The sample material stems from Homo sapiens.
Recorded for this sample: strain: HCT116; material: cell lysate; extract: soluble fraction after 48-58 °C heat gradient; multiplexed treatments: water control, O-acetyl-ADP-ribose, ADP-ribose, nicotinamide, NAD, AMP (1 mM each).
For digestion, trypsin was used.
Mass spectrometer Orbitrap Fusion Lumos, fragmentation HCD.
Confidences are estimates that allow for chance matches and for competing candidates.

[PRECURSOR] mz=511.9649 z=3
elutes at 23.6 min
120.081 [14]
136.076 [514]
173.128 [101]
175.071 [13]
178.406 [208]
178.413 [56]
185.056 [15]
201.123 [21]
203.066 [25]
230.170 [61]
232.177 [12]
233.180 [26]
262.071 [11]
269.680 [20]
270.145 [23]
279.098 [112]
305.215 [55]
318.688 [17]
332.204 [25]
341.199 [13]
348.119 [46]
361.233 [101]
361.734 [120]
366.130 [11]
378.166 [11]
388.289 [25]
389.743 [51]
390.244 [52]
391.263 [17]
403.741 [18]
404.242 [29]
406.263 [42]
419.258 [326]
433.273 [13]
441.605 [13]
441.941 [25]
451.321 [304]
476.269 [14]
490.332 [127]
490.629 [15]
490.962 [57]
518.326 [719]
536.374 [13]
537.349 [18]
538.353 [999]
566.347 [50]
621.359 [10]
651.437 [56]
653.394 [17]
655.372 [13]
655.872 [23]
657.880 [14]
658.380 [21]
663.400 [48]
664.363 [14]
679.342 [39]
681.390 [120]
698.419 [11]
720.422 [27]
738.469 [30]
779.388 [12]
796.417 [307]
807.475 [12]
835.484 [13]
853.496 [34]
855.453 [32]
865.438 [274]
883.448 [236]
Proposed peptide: [TMTpro]-NVYDSISK[TMTpro]
Reliability: 0.99
Modified residues: a TMTpro tag on the N-terminus and a TMTpro tag on K8; Formula: C56[13C]14H114N12[15N]4O21; Theoretical neutral mass: 1532.8696 Da; Precursor mass error: +2.2 ppm; Share of listed intensity explained: 77%; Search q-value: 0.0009; Measured neutral mass: 1532.873 Da
Assigned peaks:
imm. Y: 136.08
internal-SI-CO: 173.13
internal-DS-CO: 175.07
internal-DS-H2O: 185.06
internal-SI: 201.12
internal-DS: 203.07
y2^2+: 269.68
internal-YD: 279.10
cleaved tag: 305.22
internal-YDS-H2O: 348.12
internal-YDS: 366.13
internal-VYD: 378.17
a1: 391.26
b1: 419.26
y1: 451.32
a2: 490.33
b2: 518.33
y2: 538.35
y3: 651.44
a3: 653.39
b3-NH3: 664.36
b3: 681.39
y4: 738.47
b4-NH3: 779.39
b4: 796.42
y5-H2O: 835.48
y5: 853.50
a5: 855.45
b5-H2O: 865.44
b5: 883.45